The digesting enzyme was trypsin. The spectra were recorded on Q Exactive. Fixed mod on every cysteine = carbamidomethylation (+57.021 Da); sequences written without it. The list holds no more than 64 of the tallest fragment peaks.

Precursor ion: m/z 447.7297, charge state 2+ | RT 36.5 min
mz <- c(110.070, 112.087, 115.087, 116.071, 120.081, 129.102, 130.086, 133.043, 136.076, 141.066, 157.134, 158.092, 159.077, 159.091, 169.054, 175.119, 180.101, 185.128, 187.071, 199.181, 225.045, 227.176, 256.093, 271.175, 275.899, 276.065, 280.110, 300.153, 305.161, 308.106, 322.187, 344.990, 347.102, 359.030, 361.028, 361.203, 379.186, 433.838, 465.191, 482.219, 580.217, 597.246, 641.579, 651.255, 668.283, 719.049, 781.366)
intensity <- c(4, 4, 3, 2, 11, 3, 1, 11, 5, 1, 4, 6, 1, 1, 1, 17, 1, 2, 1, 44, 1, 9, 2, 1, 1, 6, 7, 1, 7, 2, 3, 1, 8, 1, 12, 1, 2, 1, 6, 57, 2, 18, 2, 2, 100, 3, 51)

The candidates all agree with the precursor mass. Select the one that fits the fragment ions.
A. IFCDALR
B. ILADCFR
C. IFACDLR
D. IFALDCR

Choose B, ILADCFR.

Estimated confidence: near certain, 99%
Annotation:
112.087 → immonium R-NH3
120.081 → immonium F
133.043 → immonium C(cam)
157.134 → int LA-CO
158.092 → y1-NH3
159.077 → int AD-CO
175.119 → y1
185.128 → int LA
187.071 → int AD
199.181 → a2
227.176 → b2
276.065 → int DC
280.110 → int CF-CO
300.153 → int LAD
305.161 → y2-NH3
308.106 → int CF
322.187 → y2
347.102 → int ADC
465.191 → y3-NH3
482.219 → y3
580.217 → y4-NH3
597.246 → y4
651.255 → y5-NH3
668.283 → y5
781.366 → y6